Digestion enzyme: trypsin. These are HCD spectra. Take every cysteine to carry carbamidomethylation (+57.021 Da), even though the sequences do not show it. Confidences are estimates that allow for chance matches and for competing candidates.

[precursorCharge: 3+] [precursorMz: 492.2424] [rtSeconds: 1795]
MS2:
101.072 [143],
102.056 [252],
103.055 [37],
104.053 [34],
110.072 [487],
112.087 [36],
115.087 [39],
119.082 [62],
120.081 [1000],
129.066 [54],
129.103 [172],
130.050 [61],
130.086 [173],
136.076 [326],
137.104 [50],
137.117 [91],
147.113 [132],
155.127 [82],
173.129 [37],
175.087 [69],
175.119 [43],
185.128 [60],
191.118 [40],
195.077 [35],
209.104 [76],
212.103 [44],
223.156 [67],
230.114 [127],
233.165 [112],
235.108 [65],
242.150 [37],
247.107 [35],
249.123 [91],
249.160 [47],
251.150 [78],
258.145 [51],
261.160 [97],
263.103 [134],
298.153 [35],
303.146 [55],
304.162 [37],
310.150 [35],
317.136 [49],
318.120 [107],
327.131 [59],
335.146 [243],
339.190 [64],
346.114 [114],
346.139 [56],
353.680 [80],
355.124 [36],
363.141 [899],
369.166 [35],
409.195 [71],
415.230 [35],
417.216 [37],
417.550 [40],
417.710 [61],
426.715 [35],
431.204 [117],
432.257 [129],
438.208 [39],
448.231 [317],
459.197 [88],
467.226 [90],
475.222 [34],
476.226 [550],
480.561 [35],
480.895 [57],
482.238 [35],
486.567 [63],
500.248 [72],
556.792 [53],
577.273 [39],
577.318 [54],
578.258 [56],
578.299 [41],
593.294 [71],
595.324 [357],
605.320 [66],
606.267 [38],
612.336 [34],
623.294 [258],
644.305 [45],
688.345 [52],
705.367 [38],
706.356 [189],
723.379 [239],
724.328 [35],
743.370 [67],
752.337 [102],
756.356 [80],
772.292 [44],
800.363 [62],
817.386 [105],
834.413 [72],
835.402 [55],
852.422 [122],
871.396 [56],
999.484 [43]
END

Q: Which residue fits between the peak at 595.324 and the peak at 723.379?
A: Delta = 128.055; match: glutamine (Q) (residue mass 128.059).

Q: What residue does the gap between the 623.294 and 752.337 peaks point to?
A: Spacing 129.043 -> glutamate (E), residue mass 129.043.

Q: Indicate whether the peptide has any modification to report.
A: Yes, report cyclisation to pyroglutamate on the N-terminus.

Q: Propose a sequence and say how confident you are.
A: [-17.0265]-QNHLFEQYREK
Posterior probability: 99%

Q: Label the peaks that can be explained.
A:
imm. Q: 101.072
imm. E: 102.056
imm. H: 110.072
imm. R-NH3: 112.087
imm. F: 120.081
y1-H2O: 129.103
y1-NH3: 130.086
imm. Y: 136.076
y1: 147.113
internal HL-CO: 223.156
internal LF-CO: 233.165
internal HL: 251.150
y2-H2O: 258.145
internal LF: 261.160
b5-H2O^2: 303.146
a3: 335.146
b3-NH3: 346.114
y5-NH3^2: 353.680
b3: 363.141
y3-NH3: 415.230
y9^3: 417.216
y9^3 13C: 417.550
y6-H2O^2: 417.710
y6^2: 426.715
y3: 432.257
a4: 448.231
b4-NH3: 459.197
b4: 476.226
precursor-NH3^3: 486.567
y7^2: 500.248
y8^2: 556.792
internal EQYR: 577.273
y4-NH3: 578.299
y4: 595.324
b5-NH3: 606.267
b5: 623.294
y5-H2O: 705.367
y5-NH3: 706.356
y5: 723.379
b6: 752.337
y6-H2O: 834.413
y6-NH3: 835.402
y6: 852.422
y7: 999.484